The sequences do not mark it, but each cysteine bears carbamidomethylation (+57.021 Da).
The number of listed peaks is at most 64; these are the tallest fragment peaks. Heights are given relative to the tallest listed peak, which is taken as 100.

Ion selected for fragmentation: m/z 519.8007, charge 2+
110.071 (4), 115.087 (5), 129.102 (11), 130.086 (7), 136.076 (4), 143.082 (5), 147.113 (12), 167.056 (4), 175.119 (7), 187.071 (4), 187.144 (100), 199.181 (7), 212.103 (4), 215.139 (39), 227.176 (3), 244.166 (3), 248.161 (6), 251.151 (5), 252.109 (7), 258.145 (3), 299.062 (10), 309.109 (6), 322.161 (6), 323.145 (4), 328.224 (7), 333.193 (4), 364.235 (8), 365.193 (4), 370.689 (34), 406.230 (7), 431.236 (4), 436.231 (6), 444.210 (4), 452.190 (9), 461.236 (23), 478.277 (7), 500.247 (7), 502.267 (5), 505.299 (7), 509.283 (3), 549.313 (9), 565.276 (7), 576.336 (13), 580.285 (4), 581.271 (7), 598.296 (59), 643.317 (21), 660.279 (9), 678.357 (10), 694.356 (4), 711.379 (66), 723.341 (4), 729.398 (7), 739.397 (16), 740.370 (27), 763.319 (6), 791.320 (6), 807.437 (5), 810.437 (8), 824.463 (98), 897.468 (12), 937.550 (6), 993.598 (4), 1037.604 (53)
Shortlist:
#1 TIILHNAEK - 0.99
Modifications: none
Precursor error: -0.1 ppm
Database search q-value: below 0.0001
Measured neutral mass: 1037.587 Da
Stretches of unproven order: N6-E8
Ion assignments: a2 at 187.144, y7 at 824.463, y6 at 711.379, y5 at 598.296, b2 at 215.139, y4 at 461.236, y1 at 147.113, y1-H2O at 129.102, internal HNAE at 452.190, internal ILH at 364.235, y1-NH3 at 130.086, internal HN at 252.109, internal II-CO at 199.181, internal ILHN at 478.277, b3 at 328.224, y5-NH3 at 581.271, y8 at 937.550, internal LHNA at 436.231, internal LH at 251.151, y7-NH3 at 807.437, H immonium at 110.071, y6-NH3 at 694.356, y4-NH3 at 444.210, y5-H2O at 580.285, internal HNA at 323.145, internal LHN at 365.193, internal II at 227.176, y2-H2O at 258.145

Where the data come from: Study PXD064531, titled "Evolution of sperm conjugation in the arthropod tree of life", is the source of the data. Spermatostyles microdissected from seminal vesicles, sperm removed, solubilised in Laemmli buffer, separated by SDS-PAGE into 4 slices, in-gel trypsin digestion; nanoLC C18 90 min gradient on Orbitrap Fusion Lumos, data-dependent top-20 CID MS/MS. Experimental condition: organism: Cuerna striata; material: spermatostyles (pooled from several males); extract: SDS-PAGE gel slice, in-gel tryptic digest; fraction: gel slice 2. Enzymatic digestion was performed using trypsin. MS instrument: Orbitrap Fusion Lumos.